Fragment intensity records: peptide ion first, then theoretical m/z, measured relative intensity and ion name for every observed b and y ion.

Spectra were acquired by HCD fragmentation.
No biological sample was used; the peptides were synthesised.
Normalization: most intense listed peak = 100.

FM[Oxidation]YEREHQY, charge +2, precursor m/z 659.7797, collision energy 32
[182.081,11%] [y1],[295.111,27%] [b2]
[310.140,22%] [y2],[447.199,10%] [y3]
[505.213,20%] [b7(2+)],[512.728,4%] [y7(2+)]
[569.243,37%] [b8(2+)],[586.245,12%] [y8(2+)]
[732.342,18%] [y5],[743.318,6%] [b5]
[861.385,27%] [y6],[872.361,18%] [b6]
[1009.420,70%] [b7],[1024.448,100%] [y7]
[1171.484,4%] [y8]

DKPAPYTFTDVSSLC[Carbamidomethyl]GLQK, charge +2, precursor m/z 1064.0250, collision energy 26
[147.113,3%] [y1],[244.129,3%] [b2]
[275.171,9%] [y2],[412.219,21%] [b4]
[445.277,11%] [y4],[605.308,9%] [y5]
[805.424,7%] [y7],[858.419,48%] [y15(2+)]
[892.456,16%] [y8],[920.451,7%] [b8]
[942.464,100%] [y17(2+)],[991.524,11%] [y9]
[1006.512,29%] [y18(2+)],[1021.499,5%] [b9]
[1106.551,12%] [y10],[1136.526,9%] [b10]
[1207.599,19%] [y11],[1235.594,5%] [b11]
[1354.667,17%] [y12],[1455.715,14%] [y13]
[1715.831,57%] [y15],[1739.795,5%] [b16]
[1786.868,8%] [y16],[1883.921,5%] [y17]

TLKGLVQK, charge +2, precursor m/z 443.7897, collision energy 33
[147.113,47%] [y1],[215.139,15%] [b2]
[244.166,44%] [y4(2+)],[275.171,15%] [y2]
[336.724,29%] [y6(2+)],[374.240,18%] [y3]
[393.266,12%] [y7(2+)],[400.255,9%] [b4]
[487.324,9%] [y4],[513.340,15%] [b5]
[544.345,79%] [y5],[612.408,18%] [b6]
[672.440,100%] [y6],[785.524,6%] [y7]

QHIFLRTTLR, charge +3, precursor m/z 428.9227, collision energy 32
[175.119,16%] [y1],[266.125,2%] [b2]
[288.203,2%] [y2],[323.703,5%] [y5(2+)]
[380.245,11%] [y6(2+)],[389.251,4%] [y3]
[453.780,71%] [y7(2+)],[490.298,11%] [y4]
[510.322,100%] [y8(2+)],[555.825,1%] [b9(2+)]
[578.851,13%] [y9(2+)]

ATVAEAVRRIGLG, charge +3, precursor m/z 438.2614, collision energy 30
[173.092,9%] [b2],[421.272,6%] [y8(2+)]
[485.793,9%] [y9(2+)],[515.330,1%] [y5]
[521.312,69%] [y10(2+)],[570.846,100%] [y11(2+)]
[621.370,28%] [y12(2+)]

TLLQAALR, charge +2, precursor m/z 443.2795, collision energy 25
[175.119,4%] [y1],[215.139,61%] [b2]
[279.672,2%] [y5(2+)],[288.203,2%] [y2]
[328.223,8%] [b3],[336.214,20%] [y6(2+)]
[359.240,8%] [y3],[392.756,2%] [y7(2+)]
[430.277,37%] [y4],[456.282,2%] [b4]
[558.336,56%] [y5],[671.420,100%] [y6]
[784.504,2%] [y7]

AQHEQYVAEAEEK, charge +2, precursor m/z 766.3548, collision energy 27
[147.113,6%] [y1],[200.103,6%] [b2]
[276.155,12%] [y2],[337.162,15%] [b3]
[405.198,3%] [y3],[466.204,12%] [b4]
[476.235,9%] [y4],[594.263,9%] [b5]
[605.278,6%] [y5],[666.807,100%] [y11(2+)]
[676.315,12%] [y6],[730.836,3%] [y12(2+)]
[757.326,15%] [b6],[775.383,9%] [y7]
[856.395,9%] [b7],[927.432,6%] [b8]
[938.447,12%] [y8],[1056.474,9%] [b9]
[1066.505,15%] [y9],[1127.512,3%] [b10]
[1195.548,21%] [y10],[1256.554,9%] [b11]
[1332.607,15%] [y11],[1385.597,3%] [b12]

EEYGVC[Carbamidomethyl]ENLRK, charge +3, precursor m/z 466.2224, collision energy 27
[147.113,2%] [y1],[259.092,4%] [b2]
[303.214,2%] [y2],[410.211,46%] [y6(2+)]
[416.298,2%] [y3],[459.745,20%] [y7(2+)]
[488.256,100%] [y8(2+)],[530.341,5%] [y4]
[569.787,66%] [y9(2+)],[634.309,3%] [y10(2+)]
[659.383,9%] [y5],[819.414,20%] [y6]
[918.483,1%] [y7],[975.504,3%] [y8]

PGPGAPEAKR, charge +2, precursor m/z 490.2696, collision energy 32
[155.081,20%] [b2],[175.119,9%] [y1]
[300.677,4%] [y5(2+)],[303.214,2%] [y2]
[309.156,5%] [b4],[336.195,2%] [y6(2+)]
[364.706,2%] [y7(2+)],[374.251,4%] [y3]
[380.193,19%] [b5],[413.233,100%] [y8(2+)]
[441.743,39%] [y9(2+)],[503.294,1%] [y4]
[600.346,65%] [y5],[671.383,10%] [y6]
[728.405,22%] [y7],[805.420,2%] [b9]
[825.458,18%] [y8],[882.479,37%] [y9]

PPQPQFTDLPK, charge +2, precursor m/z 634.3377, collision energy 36
[147.113,20%] [y1],[195.113,5%] [b2]
[244.166,100%] [y2],[323.171,31%] [b3]
[357.250,15%] [y3],[420.224,2%] [b4]
[472.277,3%] [y4],[473.256,5%] [y8(2+)]
[548.283,11%] [b5],[573.324,5%] [y5]
[585.811,2%] [y10(2+)],[695.351,6%] [b6]
[720.393,6%] [y6],[796.399,3%] [b7]
[848.451,2%] [y7],[911.426,52%] [b8]
[945.504,27%] [y8],[1024.510,8%] [b9]
[1170.615,2%] [y10]

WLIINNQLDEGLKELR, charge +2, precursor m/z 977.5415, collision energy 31
[175.119,11%] [y1],[288.203,21%] [y2]
[300.171,100%] [b2],[413.255,35%] [b3]
[417.246,12%] [y3],[526.339,3%] [b4]
[545.341,8%] [y4],[640.382,2%] [b5]
[657.854,4%] [y11(2+)],[714.876,12%] [y12(2+)]
[715.446,18%] [y6],[771.418,18%] [y13(2+)]
[827.960,16%] [y14(2+)],[844.489,29%] [y7]
[882.483,2%] [b7],[884.502,3%] [y15(2+)]
[959.516,24%] [y8],[1072.600,26%] [y9]
[1110.594,2%] [b9],[1200.658,13%] [y10]
[1314.701,20%] [y11],[1428.744,48%] [y12]
[1541.828,28%] [y13],[1654.912,11%] [y14]
[1666.880,2%] [b14]

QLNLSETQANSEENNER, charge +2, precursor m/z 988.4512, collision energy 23
[175.119,18%] [y1],[242.150,29%] [b2]
[304.162,15%] [y2],[356.193,34%] [b3]
[418.204,12%] [y3],[469.277,44%] [b4]
[532.247,32%] [y4],[556.309,20%] [b5]
[661.290,38%] [y5],[685.352,28%] [b6]
[754.316,11%] [y13(2+)],[786.399,17%] [b7]
[790.333,26%] [y6],[810.858,9%] [y14(2+)]
[867.880,49%] [y15(2+)],[877.365,57%] [y7]
[914.458,22%] [b8],[924.422,9%] [y16(2+)]
[985.495,24%] [b9],[991.408,98%] [y8]
[1062.445,100%] [y9],[1099.538,15%] [b10]
[1186.570,4%] [b11],[1190.503,51%] [y10]
[1291.551,79%] [y11],[1315.612,5%] [b12]
[1420.594,42%] [y12],[1507.625,60%] [y13]
[1620.710,10%] [y14],[1734.753,5%] [y15]